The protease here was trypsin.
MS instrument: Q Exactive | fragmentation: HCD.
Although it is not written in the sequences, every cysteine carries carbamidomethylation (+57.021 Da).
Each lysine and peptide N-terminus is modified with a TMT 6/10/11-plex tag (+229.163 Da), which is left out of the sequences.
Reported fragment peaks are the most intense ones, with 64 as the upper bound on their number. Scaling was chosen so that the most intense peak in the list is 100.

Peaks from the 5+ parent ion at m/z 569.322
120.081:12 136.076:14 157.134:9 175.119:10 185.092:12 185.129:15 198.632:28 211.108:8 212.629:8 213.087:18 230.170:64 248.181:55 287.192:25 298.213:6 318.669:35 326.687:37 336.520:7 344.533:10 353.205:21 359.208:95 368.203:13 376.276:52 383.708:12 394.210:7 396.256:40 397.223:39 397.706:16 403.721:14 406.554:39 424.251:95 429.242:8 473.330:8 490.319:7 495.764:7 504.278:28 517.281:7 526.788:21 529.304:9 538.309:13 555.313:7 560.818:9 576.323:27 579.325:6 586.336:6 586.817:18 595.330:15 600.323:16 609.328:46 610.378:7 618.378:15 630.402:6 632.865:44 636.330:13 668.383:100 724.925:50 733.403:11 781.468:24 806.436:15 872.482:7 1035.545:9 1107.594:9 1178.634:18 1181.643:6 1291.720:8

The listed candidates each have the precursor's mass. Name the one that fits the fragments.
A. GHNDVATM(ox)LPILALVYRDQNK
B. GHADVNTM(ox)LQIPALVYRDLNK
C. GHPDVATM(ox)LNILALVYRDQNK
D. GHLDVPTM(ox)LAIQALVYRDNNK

(C)
Ion matches (b and y): 13 for A, 5 for B, 18 for C and 6 for D.

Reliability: 90%
Annotation: {"136.076": "imm Y", "157.134": "int. LA-CO", "185.092": "int. PD-CO", "185.129": "int. LA", "212.629": "b2++", "213.087": "int. PD", "230.170": "cleaved tag", "287.192": "b1", "298.213": "int. ILA", "318.669": "b4++", "368.203": "b5++", "376.276": "y1", "396.256": "a2", "403.721": "b6++", "424.251": "b2", "490.319": "y2", "526.788": "y6++", "576.323": "y7++", "618.378": "y3", "632.865": "y8++", "636.330": "b4", "668.383": "y9++", "724.925": "y10++", "733.403": "y4", "781.468": "y11++", "806.436": "b6", "872.482": "y5-NH3", "1035.545": "y6-NH3"}